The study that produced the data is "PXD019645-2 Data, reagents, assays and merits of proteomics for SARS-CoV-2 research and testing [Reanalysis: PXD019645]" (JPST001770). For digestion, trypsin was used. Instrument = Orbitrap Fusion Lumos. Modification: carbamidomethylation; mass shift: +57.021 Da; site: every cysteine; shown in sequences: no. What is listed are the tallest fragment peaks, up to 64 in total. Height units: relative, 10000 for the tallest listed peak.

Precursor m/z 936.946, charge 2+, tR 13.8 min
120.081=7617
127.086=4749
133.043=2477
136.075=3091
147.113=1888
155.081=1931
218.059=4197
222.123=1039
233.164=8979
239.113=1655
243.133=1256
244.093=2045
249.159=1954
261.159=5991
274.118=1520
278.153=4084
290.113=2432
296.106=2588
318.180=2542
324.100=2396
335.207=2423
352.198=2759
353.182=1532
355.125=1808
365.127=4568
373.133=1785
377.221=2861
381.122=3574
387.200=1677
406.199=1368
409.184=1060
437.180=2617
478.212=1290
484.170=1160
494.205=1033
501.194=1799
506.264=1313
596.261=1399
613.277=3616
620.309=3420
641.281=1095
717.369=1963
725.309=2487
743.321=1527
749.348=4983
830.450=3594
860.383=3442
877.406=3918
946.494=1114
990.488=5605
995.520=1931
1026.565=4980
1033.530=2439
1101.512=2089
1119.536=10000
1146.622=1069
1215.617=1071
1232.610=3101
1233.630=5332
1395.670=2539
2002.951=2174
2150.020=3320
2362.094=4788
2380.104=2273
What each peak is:
  147.113 y(1)+ +K
  278.153 y(2)+ +M
  377.221 y(3)+ +V
  506.264 y(4)+ +E
  620.309 y(5)+ +N
  749.348 y(6)+ +E
  877.406 y(7)+ +Q
  990.488 y(8)+ +L
  1119.536 y(9)+ +E
  1232.610 y(10)+ +I
  1395.670 y(11)+ +Y
  261.159 b(2)+ +LF
  318.180 b(3)+ +G
  478.212 b(4)+ +C
  641.281 b(5)+ +Y
  860.383 y(7)-NH3+
  1101.512 y(9)-H2O+
  233.164 a(2)+
  613.277 a(5)+
  218.059 GC internal
  243.133 IE internal
  244.093 EN internal
  296.106 CY-CO internal
  324.100 CY internal
  355.125 ENE-H2O internal
  365.127 FGC internal
  373.133 ENE internal
  381.122 GCY internal
  406.199 YIE internal
  494.205 GCYI internal
  501.194 QENE internal
  120.081 Imm-F
  133.043 Imm-C(cam)
  136.075 Imm-Y
Best hit: LFGCYIELQENEVMK
Assignment confidence: confident, 99%
Elemental formula: C83H129N19O26S2
Monoisotopic mass: 1871.8798 Da
Matched intensity: 62%
Bonds covered: 13 of 14
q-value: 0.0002
Measured neutral mass: 1871.877 Da
Order not shown by the fragments: L1-F2